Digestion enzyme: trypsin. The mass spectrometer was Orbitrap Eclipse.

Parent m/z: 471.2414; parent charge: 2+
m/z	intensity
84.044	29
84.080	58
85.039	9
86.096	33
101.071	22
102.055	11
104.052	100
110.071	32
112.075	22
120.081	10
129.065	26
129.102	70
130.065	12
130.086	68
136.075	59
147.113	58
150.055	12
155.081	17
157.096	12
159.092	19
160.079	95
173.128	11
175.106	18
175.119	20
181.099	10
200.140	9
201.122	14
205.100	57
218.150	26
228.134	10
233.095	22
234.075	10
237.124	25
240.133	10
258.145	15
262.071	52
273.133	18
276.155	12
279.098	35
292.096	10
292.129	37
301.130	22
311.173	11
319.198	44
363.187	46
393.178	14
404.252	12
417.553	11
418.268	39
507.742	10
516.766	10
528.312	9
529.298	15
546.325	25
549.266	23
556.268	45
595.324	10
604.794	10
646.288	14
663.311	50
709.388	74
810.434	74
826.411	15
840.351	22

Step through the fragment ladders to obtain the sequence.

The precursor at m/z 471.2414, charge 2+, has a neutral mass of 940.468 Da.

y series, C-terminal residue first, counted from water plus a proton (19.018):
y1 147.113: +128.095 = K
y2 218.150: +71.037 = A
y3 319.198: +101.048 = T
y4 418.268: +99.070 = V
y5 546.325: +128.057 = Q
y6 709.388: +163.063 = Y
y7 810.434: +101.046 = T
Final y -> MH+: 131.04 = M

Peptide match MTYQVTAK; calc. mass 940.469 Da.

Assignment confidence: firm
Peak labels: {"imm. Q-17": 84.044, "imm. K-17": 84.080, "imm. Q": 101.071, "imm. M": 104.052, "y1-18": 129.102, "y1-17": 130.086, "imm. Y": 136.075, "y1": 147.113, "y2-18": 200.140, "y2-17": 201.122, "a2": 205.100, "y2": 218.150, "b2": 233.095, "y3": 319.198, "internal-TYQ": 393.178, "y4": 418.268, "y5-18": 528.312, "y5-17": 529.298, "y5": 546.325, "y6": 709.388, "y7": 810.434}